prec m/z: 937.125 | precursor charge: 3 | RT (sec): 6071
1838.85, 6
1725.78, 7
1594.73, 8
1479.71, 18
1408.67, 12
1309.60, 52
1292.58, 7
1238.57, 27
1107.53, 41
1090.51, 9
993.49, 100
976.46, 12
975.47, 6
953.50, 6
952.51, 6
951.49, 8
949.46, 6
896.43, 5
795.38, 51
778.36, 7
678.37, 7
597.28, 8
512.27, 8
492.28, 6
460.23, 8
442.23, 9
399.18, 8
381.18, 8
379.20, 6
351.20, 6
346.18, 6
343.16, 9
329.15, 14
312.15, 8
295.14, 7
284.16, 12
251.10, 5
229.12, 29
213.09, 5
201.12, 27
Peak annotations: 201.12 a2, 229.12 b2, 312.15 b3-H2O, 329.15 internal NDV, 343.16 internal LND, 346.18 y3, 399.18 b4-H2O, 442.23 internal LNDV, 460.23 y4, 512.27 b5-H2O, 597.28 y5, 778.36 y7-NH3, 795.38 y7, 896.43 y8, 953.50 b9-H2O, 975.47 y9-H2O, 976.46 y9-NH3, 993.49 y9, 1090.51 y10-NH3, 1107.53 y10, 1238.57 y11, 1292.58 y12-NH3, 1309.60 y12, 1408.67 y13, 1479.71 y14, 1594.73 y15, 1725.78 y16, 1838.85 y17
Shortlist:
1) VETSILNDVIMDAVAMNPTPTHNGNR	confident
Modifications: none
Share of listed intensity explained: 86%
Cleavages seen: 15 of 25
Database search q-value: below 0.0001
Protein: GTPase Der (engA, A0A0B6AFF4)
Location: 354-379
Residues whose order the peaks leave open: V1-E2, T3-V9, P20-T21, G24-R26

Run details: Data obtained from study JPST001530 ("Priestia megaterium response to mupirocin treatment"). The material is from Priestia megaterium NBRC 15308 = ATCC 14581. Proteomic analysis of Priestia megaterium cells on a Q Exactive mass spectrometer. Sample details: strain: NBRC 15308 (ATCC 14581). Proteins were digested with trypsin. MS/MS acquired on Q Exactive.